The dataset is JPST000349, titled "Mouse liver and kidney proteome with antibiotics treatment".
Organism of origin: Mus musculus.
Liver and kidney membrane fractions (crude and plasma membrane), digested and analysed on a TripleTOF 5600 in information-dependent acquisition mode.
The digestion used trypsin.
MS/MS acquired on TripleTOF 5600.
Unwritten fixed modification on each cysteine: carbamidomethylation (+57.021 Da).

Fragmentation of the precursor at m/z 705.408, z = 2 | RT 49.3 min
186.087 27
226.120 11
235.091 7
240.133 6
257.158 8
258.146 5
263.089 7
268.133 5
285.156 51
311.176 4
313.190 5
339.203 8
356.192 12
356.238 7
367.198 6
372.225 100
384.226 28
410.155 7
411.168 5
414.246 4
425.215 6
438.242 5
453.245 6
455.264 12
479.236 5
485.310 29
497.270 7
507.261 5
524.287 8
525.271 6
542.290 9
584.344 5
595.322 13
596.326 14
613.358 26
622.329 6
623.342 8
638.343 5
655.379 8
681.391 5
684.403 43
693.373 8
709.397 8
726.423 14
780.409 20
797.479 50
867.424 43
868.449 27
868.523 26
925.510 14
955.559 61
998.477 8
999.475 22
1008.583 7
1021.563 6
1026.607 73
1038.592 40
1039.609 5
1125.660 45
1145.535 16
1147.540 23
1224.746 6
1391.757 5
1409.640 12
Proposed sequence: ANVVASALAQIPQK
ID confidence: near certain, 99%
Share of listed intensity explained: 70% | Cleavages seen: 10 of 13 | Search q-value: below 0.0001 | Residues the ladder does not order: A1-N2, P12-K14
Ions assigned:
b2	186.087
PQ internal	226.120
a3	257.158
y2-17	258.146
b3-17	268.133
b3	285.156
NVV internal	313.190
QIP internal	339.203
b4-17	367.198
y3	372.225
b4	384.226
b5-17	438.242
b5	455.264
y4	485.310
b6-18	524.287
b6-17	525.271
b6	542.290
b7-18	595.322
y5	613.358
y6	684.403
b8-17	709.397
b8	726.423
y7	797.479
y8	868.523
b10	925.510
y9	955.559
y10-18	1008.583
b11-17	1021.563
y10	1026.607
b11	1038.592
y11	1125.660
y12	1224.746